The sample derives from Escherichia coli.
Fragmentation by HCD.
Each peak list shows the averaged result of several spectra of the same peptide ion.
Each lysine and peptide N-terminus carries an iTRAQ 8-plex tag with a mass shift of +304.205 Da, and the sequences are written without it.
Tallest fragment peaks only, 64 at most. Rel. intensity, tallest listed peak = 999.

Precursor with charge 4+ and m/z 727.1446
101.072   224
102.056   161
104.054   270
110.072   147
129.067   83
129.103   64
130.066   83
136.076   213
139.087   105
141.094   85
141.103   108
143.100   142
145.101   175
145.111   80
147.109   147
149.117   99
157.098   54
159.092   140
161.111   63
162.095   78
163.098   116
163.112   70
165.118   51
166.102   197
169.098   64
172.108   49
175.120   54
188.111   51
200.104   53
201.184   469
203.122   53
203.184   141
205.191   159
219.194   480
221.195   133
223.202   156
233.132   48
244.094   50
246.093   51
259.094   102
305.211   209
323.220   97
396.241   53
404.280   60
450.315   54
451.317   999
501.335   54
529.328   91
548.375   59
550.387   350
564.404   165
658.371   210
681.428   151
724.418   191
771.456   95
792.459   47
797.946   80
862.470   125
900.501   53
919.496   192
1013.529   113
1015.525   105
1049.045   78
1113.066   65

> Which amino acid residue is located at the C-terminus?
That is lysine (K).

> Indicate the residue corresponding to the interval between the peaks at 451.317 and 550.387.
Delta = 99.070; match: valine (V) (residue mass 99.068).

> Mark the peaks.
101.072: imm. Q, 102.056: imm. E, 104.054: imm. M, 305.211: intact tag, 451.317: y_1, 501.335: a_2, 529.328: b_2, 550.387: y_2, 658.371: b_3, 681.428: y_3, 724.418: b_7 2+, 771.456: b_4, 792.459: y_4-NH3, 797.946: b_8 2+, 862.470: b_9 2+, 900.501: b_5, 919.496: b_10 2+, 1013.529: b_12 2+, 1015.525: b_6, 1049.045: b_13 2+, 1113.066: b_14 2+

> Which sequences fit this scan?
1. E(-18.01)IELEDKFENMGAQMVK (secure)